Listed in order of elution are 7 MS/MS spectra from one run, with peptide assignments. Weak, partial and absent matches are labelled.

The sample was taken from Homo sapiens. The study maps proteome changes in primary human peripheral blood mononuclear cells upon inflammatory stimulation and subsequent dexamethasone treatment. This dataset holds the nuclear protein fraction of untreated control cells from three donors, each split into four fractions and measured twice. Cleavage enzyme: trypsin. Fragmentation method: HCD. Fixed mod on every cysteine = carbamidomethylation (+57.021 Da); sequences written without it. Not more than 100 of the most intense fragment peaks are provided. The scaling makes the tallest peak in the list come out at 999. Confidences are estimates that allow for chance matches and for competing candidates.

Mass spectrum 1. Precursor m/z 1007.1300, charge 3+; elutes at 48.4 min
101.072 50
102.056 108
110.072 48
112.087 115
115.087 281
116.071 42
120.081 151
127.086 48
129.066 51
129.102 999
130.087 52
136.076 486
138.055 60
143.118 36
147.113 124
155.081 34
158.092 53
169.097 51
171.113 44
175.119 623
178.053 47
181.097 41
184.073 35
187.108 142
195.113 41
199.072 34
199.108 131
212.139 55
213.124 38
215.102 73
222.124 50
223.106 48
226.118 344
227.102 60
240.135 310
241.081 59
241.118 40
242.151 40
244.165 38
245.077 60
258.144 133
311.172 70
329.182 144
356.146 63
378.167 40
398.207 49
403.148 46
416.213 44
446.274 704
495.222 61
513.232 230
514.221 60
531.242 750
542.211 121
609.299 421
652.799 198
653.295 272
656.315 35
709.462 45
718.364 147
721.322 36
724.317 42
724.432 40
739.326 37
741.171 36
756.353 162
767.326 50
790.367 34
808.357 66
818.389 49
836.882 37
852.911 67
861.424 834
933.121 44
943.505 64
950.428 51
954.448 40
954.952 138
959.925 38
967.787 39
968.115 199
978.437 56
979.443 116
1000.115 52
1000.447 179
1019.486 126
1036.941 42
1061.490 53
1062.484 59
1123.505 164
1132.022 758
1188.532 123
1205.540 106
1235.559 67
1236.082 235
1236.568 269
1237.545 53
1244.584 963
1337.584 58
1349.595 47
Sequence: KEASDPQPEEADGGLKSWRESCDSALR as its M+1 isotope - very likely, 90%
Annotated peaks:
* 101.072 = imm. Q
* 102.056 = imm. E
* 112.087 = imm. R-NH3
* 143.118 = internal GL-CO
* 158.092 = y1-NH3+
* 171.113 = internal GL
* 175.119 = y1+
* 199.108 = internal PE-CO
* 226.118 = internal PQ
* 227.102 = internal PE
* 240.135 = b2-H2O+
* 241.118 = b2-NH3+
* 258.144 = b2+
* 311.172 = b3-H2O+
* 329.182 = b3+
* 356.146 = internal PEE
* 398.207 = b4-H2O+
* 403.148 = internal EASD
* 416.213 = b4+
* 446.274 = y4+
* 513.232 = b5-H2O+
* 514.221 = b5-NH3+
* 531.242 = b5+
* 542.211 = internal PEEAD
* 721.322 = y6+
* 739.326 = b7-NH3+
* 756.353 = b7+
* 808.357 = y7+
* 818.389 = b16-NH3++
* 852.911 = y15-NH3++
* 861.424 = y15++
* 954.448 = y17++
* 954.952 = b18-NH3++
* 1123.505 = y20-NH3++
* 1132.022 = y20++
* 1235.559 = y22-H2O++
* 1236.082 = y22-NH3++
* 1244.584 = y22++
* 1349.595 = y11-NH3+

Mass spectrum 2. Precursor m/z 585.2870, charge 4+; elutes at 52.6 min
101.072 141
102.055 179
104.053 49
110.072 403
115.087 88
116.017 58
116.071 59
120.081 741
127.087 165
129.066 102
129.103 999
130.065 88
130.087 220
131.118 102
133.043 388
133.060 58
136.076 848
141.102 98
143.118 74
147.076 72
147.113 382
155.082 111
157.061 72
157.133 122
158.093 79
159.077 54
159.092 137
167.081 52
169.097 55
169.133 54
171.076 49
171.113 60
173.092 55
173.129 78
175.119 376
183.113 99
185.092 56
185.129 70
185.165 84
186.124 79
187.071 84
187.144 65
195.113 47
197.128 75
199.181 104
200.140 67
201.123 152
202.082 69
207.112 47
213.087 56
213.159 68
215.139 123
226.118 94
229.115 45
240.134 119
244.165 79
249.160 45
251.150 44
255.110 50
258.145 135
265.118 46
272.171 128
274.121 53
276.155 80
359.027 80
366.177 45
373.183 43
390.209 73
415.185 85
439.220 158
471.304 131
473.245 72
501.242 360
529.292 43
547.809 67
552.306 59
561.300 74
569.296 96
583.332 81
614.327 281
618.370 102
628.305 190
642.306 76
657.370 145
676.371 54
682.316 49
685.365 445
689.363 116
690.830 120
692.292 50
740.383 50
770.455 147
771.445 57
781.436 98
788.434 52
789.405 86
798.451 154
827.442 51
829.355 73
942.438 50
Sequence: DRTQIAICPN[Deamidated]NHEVHIYEK - toss-up, 50%; alternatively DRTQIAICPNN[Deamidated]HEVHIYEK - toss-up, 45%
Annotated peaks for the leading candidate:
* 101.072 = imm. Q
* 102.055 = imm. E
* 110.072 = imm. H
* 129.103 = y1-H2O+
* 130.087 = y1-NH3+
* 133.043 = imm. C(cam)
* 136.076 = imm. Y
* 147.113 = y1+
* 255.110 = b2-NH3+
* 258.145 = y2-H2O+
* 276.155 = y2+
* 366.177 = internal HEV
* 373.183 = b3+
* 439.220 = y3+
* 473.245 = a4+
* 501.242 = b4+
* 552.306 = y4+
* 614.327 = b5+
* 642.306 = y10++
* 657.370 = a6+
* 682.316 = y11-NH3++
* 685.365 = b6+
* 689.363 = y5+
* 690.830 = y11++
* 770.455 = a7+
* 788.434 = y6+
* 798.451 = b7+

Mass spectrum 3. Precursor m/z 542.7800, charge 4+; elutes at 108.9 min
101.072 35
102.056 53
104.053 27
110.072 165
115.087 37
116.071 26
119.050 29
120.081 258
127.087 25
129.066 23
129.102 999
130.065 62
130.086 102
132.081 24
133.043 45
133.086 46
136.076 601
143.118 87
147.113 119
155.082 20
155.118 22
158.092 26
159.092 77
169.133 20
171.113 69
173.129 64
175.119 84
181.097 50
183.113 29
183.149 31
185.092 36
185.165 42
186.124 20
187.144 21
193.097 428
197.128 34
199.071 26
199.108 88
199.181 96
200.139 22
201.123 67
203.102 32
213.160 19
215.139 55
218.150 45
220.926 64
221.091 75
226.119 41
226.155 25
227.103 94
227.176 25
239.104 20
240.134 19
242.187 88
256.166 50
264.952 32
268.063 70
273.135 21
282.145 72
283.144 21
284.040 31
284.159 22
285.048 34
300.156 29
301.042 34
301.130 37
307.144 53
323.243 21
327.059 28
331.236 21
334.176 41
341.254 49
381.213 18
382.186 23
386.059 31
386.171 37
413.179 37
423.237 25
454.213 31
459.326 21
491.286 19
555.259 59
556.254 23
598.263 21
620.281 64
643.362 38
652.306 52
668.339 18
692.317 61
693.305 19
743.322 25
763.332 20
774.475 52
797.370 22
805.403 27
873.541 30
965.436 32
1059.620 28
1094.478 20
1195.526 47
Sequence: GYLIKPTTVTECLHTFCK - near certain, 99%
Annotated peaks:
* 102.056 = imm. E
* 110.072 = imm. H
* 120.081 = imm. F
* 129.102 = y1-H2O+
* 130.086 = y1-NH3+
* 133.043 = imm. C(cam)
* 136.076 = imm. Y
* 147.113 = y1+
* 193.097 = a2+
* 221.091 = b2+
* 282.145 = internal PTT-H2O
* 300.156 = internal PTT
* 307.144 = y2+
* 334.176 = b3+
* 454.213 = y3+
* 555.259 = y4+
* 598.263 = y9++
* 692.317 = y5+
* 797.370 = y13++
* 805.403 = y6+
* 965.436 = y7+
* 1094.478 = y8+
* 1195.526 = y9+

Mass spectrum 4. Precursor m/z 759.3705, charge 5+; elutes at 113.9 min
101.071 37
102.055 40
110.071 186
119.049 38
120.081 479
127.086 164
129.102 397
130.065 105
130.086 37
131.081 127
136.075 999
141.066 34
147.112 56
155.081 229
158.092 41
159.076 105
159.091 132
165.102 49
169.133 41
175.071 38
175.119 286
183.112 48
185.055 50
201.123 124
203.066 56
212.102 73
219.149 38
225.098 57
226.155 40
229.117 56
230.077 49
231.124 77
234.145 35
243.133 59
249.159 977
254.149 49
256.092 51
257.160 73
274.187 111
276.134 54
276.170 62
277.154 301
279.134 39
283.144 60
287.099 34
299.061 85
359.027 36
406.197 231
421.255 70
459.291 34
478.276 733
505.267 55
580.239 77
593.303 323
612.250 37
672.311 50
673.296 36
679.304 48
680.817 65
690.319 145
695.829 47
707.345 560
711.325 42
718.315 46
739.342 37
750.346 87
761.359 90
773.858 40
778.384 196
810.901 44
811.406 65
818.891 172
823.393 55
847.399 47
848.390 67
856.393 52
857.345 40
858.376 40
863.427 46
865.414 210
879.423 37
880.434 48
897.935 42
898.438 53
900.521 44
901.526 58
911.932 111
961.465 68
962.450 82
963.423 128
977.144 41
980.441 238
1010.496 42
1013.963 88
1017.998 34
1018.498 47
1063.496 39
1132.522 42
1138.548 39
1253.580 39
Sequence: YIEVFKSHRTEMDWVLKHSGPNSADSANDGFVR - near certain, 99%
Annotated peaks:
* 102.055 = imm. E
* 110.071 = imm. H
* 120.081 = imm. F
* 127.086 = internal GP-CO
* 131.081 = internal SA-CO
* 136.075 = imm. Y
* 141.066 = internal SA-H2O
* 155.081 = internal GP
* 158.092 = y1-NH3+
* 159.076 = internal SA
* 159.091 = imm. W
* 175.071 = internal DS-CO
* 175.119 = y1+
* 185.055 = internal DS-H2O
* 201.123 = internal EV-CO
* 203.066 = internal DS
* 212.102 = internal PN
* 225.098 = internal SH
* 229.117 = internal EV
* 230.077 = internal ND
* 243.133 = internal IE
* 249.159 = a2+
* 257.160 = y2-NH3+
* 274.187 = y2+
* 276.170 = internal FK
* 277.154 = b2+
* 287.099 = internal NDG
* 406.197 = b3+
* 421.255 = y3+
* 478.276 = y4+
* 505.267 = b4+
* 593.303 = y5+
* 690.319 = y6-NH3+
* 707.345 = y6+
* 761.359 = y7-NH3+
* 778.384 = y7+
* 818.891 = b13++
* 847.399 = y8-H2O+
* 848.390 = y8-NH3+
* 865.414 = y8+
* 911.932 = b14++
* 961.465 = b15++
* 963.423 = y9-NH3+
* 980.441 = y9+
* 1017.998 = b16++
* 1018.498 = b16++ isotope

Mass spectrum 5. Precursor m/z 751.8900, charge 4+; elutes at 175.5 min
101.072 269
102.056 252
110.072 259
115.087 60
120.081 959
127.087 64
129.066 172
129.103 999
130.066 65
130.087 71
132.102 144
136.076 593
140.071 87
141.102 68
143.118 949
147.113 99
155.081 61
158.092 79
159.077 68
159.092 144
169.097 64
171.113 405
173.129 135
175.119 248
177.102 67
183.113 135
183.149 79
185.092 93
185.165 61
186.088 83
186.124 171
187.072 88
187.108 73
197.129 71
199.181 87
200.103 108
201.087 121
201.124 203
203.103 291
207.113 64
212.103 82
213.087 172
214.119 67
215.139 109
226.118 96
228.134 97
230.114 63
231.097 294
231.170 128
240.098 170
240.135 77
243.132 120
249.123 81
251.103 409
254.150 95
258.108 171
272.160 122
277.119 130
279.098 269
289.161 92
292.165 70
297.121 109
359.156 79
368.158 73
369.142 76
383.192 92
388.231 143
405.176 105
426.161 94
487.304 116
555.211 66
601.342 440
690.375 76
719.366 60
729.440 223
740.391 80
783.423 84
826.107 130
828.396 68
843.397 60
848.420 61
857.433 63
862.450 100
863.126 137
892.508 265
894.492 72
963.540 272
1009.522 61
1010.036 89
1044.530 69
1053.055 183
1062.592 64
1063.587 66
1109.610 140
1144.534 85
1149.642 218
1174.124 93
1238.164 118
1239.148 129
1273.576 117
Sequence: AVTEQ[Deamidated]GAELSNEERNLLSVAYKNVVGGR - likely, 70%; alternatively AVTEQGAELSNEERNLLSVAYKNVVGGR as its M+1 isotope - long shot, 25%
Annotated peaks for the leading candidate:
* 102.056 = imm. E
* 136.076 = imm. Y
* 143.118 = a2+
* 158.092 = y1-NH3+
* 171.113 = b2+
* 175.119 = y1+
* 214.119 = internal VGG
* 254.150 = b3-H2O+
* 258.108 = internal Q[Deamidated]GA
* 272.160 = b3+
* 289.161 = y3+
* 383.192 = b4-H2O+
* 388.231 = y4+
* 487.304 = y5+
* 601.342 = y6+
* 729.440 = y7+
* 892.508 = y8+
* 963.540 = y9+
* 1044.530 = y19-NH3++
* 1053.055 = y19++
* 1062.592 = y10+
* 1063.587 = y10+ isotope
* 1109.610 = y20++
* 1149.642 = y11+
* 1174.124 = y21++
* 1238.164 = y23++

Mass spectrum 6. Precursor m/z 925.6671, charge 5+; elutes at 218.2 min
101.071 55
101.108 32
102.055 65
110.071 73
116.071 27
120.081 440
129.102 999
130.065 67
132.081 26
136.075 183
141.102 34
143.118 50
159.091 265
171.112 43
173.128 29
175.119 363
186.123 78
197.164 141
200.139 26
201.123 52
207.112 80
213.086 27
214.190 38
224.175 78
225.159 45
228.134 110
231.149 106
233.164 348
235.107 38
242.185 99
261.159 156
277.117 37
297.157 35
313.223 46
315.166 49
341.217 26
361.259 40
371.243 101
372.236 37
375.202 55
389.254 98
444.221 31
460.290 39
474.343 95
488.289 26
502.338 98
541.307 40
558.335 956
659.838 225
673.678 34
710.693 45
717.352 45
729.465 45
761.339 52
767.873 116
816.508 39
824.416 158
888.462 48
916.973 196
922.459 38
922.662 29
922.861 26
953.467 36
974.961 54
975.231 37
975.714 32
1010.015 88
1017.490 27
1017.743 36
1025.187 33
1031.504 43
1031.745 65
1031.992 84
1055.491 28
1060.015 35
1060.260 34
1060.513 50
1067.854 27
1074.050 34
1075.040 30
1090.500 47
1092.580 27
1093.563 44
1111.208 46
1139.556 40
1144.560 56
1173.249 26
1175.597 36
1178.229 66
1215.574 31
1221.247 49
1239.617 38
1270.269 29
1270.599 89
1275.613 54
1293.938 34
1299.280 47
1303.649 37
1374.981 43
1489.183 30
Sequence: KLFIGGLSFETTEESLRNYYEQWGKLTDCVVMRDPASKR - near certain, 99%
Annotated peaks:
* 101.071 = imm. Q
* 101.108 = a1+
* 102.055 = imm. E
* 120.081 = imm. F
* 136.075 = imm. Y
* 143.118 = internal IG-CO
* 159.091 = imm. W
* 171.112 = internal IG
* 173.128 = internal LS-CO
* 175.119 = y1+
* 186.123 = b3-H2O++
* 201.123 = internal LS
* 207.112 = internal SF-CO
* 213.086 = internal DP
* 214.190 = a2+
* 224.175 = b2-H2O+
* 225.159 = b2-NH3+
* 228.134 = internal IGG
* 233.164 = internal LF-CO
* 235.107 = internal SF
* 242.185 = b2+
* 261.159 = internal LF
* 277.117 = internal FE
* 315.166 = internal GGLS
* 341.217 = internal IGGL
* 361.259 = a3+
* 371.243 = b3-H2O+
* 372.236 = y3-H2O+
* 375.202 = internal FIGG
* 389.254 = b3+
* 474.343 = a4+
* 502.338 = b4+
* 541.307 = y5-NH3+
* 558.335 = y5+
* 659.838 = y11++
* 673.678 = y17+++
* 717.352 = y12++
* 729.465 = b7+
* 767.873 = y13++
* 824.416 = y14++
* 888.462 = y15++
* 916.973 = y16++
* 1010.015 = y17++
* 1067.854 = y26+++
* 1074.050 = y18++
* 1093.563 = b19++
* 1144.560 = y28+++
* 1178.229 = y29+++
* 1221.247 = y30+++
* 1239.617 = b21++
* 1270.269 = y31+++
* 1270.599 = y31+++ isotope
* 1299.280 = y32+++
* 1303.649 = b22++
* 1374.981 = y35+++

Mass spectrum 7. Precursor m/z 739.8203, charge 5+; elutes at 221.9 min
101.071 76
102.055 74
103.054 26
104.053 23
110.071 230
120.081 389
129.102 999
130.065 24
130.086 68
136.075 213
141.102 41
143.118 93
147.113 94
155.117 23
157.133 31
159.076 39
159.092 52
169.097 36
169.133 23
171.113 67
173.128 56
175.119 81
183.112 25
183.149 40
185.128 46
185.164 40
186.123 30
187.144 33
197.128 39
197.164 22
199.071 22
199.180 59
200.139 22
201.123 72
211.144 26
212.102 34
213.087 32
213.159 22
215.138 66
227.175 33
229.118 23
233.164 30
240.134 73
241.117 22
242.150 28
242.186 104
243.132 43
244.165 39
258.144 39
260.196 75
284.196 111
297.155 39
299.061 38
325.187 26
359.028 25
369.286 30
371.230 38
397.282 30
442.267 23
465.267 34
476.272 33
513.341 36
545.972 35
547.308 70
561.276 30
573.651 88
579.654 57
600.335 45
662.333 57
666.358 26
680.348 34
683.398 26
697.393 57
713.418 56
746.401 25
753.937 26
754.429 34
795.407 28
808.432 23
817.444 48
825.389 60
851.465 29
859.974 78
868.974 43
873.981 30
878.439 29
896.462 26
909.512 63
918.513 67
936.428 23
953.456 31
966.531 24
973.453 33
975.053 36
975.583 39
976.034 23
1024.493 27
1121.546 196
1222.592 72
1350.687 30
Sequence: KELASALKSALSGHLETVILGLLKTPAQYDASELK - near certain, 99%
Annotated peaks:
* 101.071 = imm. Q
* 102.055 = imm. E
* 110.071 = imm. H
* 129.102 = y1-H2O+
* 130.086 = y1-NH3+
* 136.075 = imm. Y
* 147.113 = y1+
* 240.134 = b2-H2O+
* 241.117 = b2-NH3+
* 242.186 = y2-H2O+
* 258.144 = b2+
* 260.196 = y2+
* 284.196 = internal ILG
* 297.155 = internal PAQ
* 371.230 = b3+
* 397.282 = internal ILGL
* 442.267 = b4+
* 465.267 = b14+++
* 476.272 = y4+
* 545.972 = b16+++
* 547.308 = y5+
* 561.276 = y10++
* 579.654 = b17+++
* 600.335 = b6+
* 662.333 = y6+
* 697.393 = b14++
* 713.418 = b7+
* 753.937 = b15++
* 808.432 = y15-H2O++
* 817.444 = y15++
* 825.389 = y7+
* 859.974 = b17-H2O++
* 868.974 = b17++
* 873.981 = y16++
* 909.512 = b18-H2O++
* 918.513 = b18++
* 936.428 = y8-NH3+
* 953.456 = y8+
* 975.053 = b19++
* 1024.493 = y9+
* 1121.546 = y10+
* 1222.592 = y11+
* 1350.687 = y12+